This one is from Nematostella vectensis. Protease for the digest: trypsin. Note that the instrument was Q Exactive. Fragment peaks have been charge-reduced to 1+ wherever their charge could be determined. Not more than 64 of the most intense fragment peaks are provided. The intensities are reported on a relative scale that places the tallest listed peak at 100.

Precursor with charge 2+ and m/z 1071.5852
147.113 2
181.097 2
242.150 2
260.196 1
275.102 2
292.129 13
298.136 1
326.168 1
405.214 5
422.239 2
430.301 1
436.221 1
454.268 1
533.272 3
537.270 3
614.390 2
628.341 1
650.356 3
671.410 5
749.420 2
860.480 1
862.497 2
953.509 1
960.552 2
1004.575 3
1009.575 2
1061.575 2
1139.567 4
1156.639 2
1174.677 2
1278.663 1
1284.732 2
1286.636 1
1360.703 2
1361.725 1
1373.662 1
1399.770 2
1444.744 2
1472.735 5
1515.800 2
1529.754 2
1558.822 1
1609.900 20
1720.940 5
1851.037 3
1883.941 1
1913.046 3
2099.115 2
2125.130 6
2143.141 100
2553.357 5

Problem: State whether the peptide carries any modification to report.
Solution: No modifications to list.

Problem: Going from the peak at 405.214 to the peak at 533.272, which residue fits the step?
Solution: A difference of 128.058 is observed; it matches glutamine (Q), residue mass 128.059.

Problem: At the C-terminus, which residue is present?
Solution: The residue is lysine (K).

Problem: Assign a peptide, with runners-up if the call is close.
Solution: YQLQPIDKFFLVITGTMK (prob. 0.99)

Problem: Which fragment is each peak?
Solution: 147.113 -> y1 | 275.102 -> b2-NH3 | 292.129 -> b2 | 326.168 -> internal PID | 405.214 -> b3 | 436.221 -> y4 | 454.268 -> internal PIDK | 533.272 -> b4 | 537.270 -> y5 | 650.356 -> y6 | 749.420 -> y7 | 860.480 -> y15-H2O(2+) | 862.497 -> y8 | 1009.575 -> y9 | 1156.639 -> y10 | 1284.732 -> y11 | 1399.770 -> y12 | 1609.900 -> y14 | 1720.940 -> y15-NH3 | 1851.037 -> y16

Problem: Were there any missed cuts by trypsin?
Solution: 1, namely after K8.

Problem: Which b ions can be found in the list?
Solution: b2, b3 and b4.

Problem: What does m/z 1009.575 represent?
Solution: The signal at m/z 1009.575 is annotated y9: the last 9 residues (FLVITGTMK), charge 1+.

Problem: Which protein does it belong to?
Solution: Uncharacterized protein (NEMVEDRAFT_v1g245736, A7SJR7), residues 62 to 79.